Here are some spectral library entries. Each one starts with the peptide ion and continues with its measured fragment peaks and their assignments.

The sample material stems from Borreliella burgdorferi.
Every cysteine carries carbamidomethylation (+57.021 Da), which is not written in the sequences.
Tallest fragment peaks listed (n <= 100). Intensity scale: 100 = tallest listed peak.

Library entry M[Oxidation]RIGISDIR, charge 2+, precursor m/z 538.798
84.08 | 3
86.10 | 8 = immonium L/I
110.07 | 1
112.09 | 1 = immonium R-NH3
113.07 | 1
120.08 | 2
129.10 | 5
136.08 | 1
147.11 | 2
156.11 | 1
158.09 | 2 = y1-NH3
175.12 | 10 = y1
223.12 | 4
240.15 | 1 = b2-CH4SO
244.17 | 3
271.18 | 3 = y2-NH3
287.12 | 1 = b2-NH3
288.20 | 100 = y2
490.26 | 1 = y4
493.29 | 11
498.29 | 2
506.80 | 50 = prec-CH4SO 2+
523.33 | 1 = b5-CH4SO
530.29 | 1 = prec-NH3 2+
623.31 | 2
642.36 | 1 = y6-H2O
653.41 | 5
660.37 | 5 = y6
698.37 | 8
708.37 | 1
717.41 | 1
725.40 | 58 = b7-CH4SO
736.40 | 2
773.45 | 6 = y7
789.39 | 29 = b7
835.47 | 1
Conf.: 0.99